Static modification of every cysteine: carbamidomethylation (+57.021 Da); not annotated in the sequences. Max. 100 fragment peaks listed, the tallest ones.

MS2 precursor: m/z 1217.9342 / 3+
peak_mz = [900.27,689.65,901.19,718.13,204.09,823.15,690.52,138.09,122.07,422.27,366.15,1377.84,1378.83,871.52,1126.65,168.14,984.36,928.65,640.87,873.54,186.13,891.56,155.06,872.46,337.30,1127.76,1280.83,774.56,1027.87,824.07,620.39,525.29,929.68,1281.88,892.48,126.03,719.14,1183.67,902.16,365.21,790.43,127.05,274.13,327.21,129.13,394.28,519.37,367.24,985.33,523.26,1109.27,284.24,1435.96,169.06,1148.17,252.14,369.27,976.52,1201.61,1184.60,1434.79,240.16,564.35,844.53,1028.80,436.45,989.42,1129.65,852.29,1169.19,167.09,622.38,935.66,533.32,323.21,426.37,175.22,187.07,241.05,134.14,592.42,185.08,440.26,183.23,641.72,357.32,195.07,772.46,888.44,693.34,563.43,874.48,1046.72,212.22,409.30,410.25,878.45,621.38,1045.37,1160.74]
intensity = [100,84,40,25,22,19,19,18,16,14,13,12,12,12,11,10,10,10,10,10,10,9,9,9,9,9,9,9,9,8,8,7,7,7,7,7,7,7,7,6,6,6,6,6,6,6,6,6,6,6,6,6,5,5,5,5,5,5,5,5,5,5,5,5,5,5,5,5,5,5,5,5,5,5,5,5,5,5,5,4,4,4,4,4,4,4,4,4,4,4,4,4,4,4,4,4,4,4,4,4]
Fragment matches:
mz,ion
900.27,y20^2+
689.65,y15^2+
718.13,y16^2+
823.15,y18^2+
1377.84,y15
1378.83,y15 M+1
871.52,y9
1126.65,y12
984.36,y22^2+
928.65,y10
640.87,y14^2+
1127.76,y12 M+1
1280.83,y14
774.56,y8
1027.87,y23^2+
620.39,y6
525.29,b5-H3PO4
929.68,y10 M+1
1281.88,y14 M+1
790.43,b8-H3PO4
523.26,y5
1435.96,y16 M+1
369.27,y3
1201.61,b11
1434.79,y16
240.16,b2-H2O
989.42,b9
622.38,b6-H3PO4
935.66,y21^2+
426.37,y4
175.22,y1
357.32,b3
888.44,b8
693.34,b14-H3PO4^2+
878.45,b18-H3PO4^2+
621.38,y6 M+1
Assignment: EKVVS[Phospho]PPATPDNPADSPAPGPLGPPGPTGPPGPPGPPR (fairly high); or EKVVSPPAT[Phospho]PDNPADSPAPGPLGPPGPTGPPGPPGPPR (very low)
Localization is not certain.
PTMs: phosphorylation on S5
Molecular formula: C160H248N43O53P
Monoisotopic mass: 3650.7770 Da
Mass error: +1.0 ppm
Protein: SH3-containing GRB2-like protein 3-interacting protein 1 (SGIP1, Q9BQI5)
Protein positions: 331-368
Species: Homo sapiens
Measured neutral mass: 3650.781 Da
Stretches of unproven order: E1-V3, V4-A8, P10-D11, N12-D15, P19-G20, P21-L22, P25-G26, P27-T28, P31-G32

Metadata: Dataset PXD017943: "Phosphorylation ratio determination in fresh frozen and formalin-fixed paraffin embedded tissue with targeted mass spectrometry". The sample comes from Homo sapiens. Sample conditions: material: formalin-fixed paraffin-embedded brain tissue; clinical group: normal brain. These spectra were measured on Orbitrap Fusion Lumos. Expect fragment mass errors of up to 0.5 m/z.